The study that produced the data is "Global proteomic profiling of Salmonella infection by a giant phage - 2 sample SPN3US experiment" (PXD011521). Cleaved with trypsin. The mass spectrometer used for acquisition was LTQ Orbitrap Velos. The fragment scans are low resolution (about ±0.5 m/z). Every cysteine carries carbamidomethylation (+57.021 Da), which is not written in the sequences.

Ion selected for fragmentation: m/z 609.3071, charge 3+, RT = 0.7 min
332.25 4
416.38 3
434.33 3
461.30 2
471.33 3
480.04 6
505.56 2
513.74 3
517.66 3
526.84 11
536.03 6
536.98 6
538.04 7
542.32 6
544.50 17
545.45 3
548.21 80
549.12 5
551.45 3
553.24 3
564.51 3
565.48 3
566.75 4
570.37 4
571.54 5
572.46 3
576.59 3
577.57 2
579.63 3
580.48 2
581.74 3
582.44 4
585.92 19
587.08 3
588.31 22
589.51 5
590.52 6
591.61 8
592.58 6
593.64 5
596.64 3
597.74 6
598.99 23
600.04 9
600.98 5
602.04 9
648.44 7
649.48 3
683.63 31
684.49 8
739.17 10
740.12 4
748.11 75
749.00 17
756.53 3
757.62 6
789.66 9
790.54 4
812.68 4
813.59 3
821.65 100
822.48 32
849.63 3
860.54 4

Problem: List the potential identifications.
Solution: ALM[Oxidation]EYDESLRGELRK
Assignment confidence: 99%
Other contenders: none found

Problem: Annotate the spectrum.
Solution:
m/z 332.25: b3
m/z 416.38: y3
m/z 461.30: b4
m/z 544.50: y9^2
m/z 548.21: y13^3
m/z 585.92: y14^3
m/z 602.04: y10^2
m/z 683.63: y11^2
m/z 739.17: b6 or y12-18^2
m/z 748.11: y12^2
m/z 821.65: y13^2

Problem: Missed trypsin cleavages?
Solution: The count is 2, after R10 and R14.

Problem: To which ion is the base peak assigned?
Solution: The signal at m/z 821.65 corresponds to y13^2, namely the last 13 residues (MEYDESLRGELRK), charge 2+.

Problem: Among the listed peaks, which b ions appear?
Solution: b3 and b4.